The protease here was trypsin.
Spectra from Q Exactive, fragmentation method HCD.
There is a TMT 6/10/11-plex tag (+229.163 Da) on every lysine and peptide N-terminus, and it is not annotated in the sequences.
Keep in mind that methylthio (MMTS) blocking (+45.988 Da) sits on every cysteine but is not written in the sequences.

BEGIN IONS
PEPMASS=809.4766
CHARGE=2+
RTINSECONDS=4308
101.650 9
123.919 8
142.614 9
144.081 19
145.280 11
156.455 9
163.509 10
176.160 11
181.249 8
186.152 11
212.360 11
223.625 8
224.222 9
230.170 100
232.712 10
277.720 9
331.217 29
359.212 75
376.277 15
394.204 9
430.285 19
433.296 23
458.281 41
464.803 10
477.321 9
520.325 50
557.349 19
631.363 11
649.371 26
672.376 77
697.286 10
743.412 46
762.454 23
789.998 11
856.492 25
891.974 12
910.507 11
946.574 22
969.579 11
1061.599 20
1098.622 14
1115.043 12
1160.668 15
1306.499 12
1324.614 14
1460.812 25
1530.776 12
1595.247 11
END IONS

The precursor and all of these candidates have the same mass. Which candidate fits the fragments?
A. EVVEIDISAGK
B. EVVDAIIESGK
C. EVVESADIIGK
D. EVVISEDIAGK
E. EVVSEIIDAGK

The peptide is EVVDAIIESGK (B). Per candidate, the matched b and y ions number 7 for A, 16 for B, 7 for C, 7 for D and 7 for E.

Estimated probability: 99%
Ions assigned: 230.170 -> tag ion; 672.376 -> b4; 359.212 -> b1; 520.325 -> y3; 743.412 -> b5; 458.281 -> b2; 331.217 -> a1; 649.371 -> y4; 856.492 -> b6; 762.454 -> y5; 433.296 -> y2; 946.574 -> y7; 1061.599 -> y8; 557.349 -> b3; 430.285 -> a2; 376.277 -> y1; 1160.668 -> y9; 1098.622 -> b8; 969.579 -> b7; 631.363 -> y4-H2O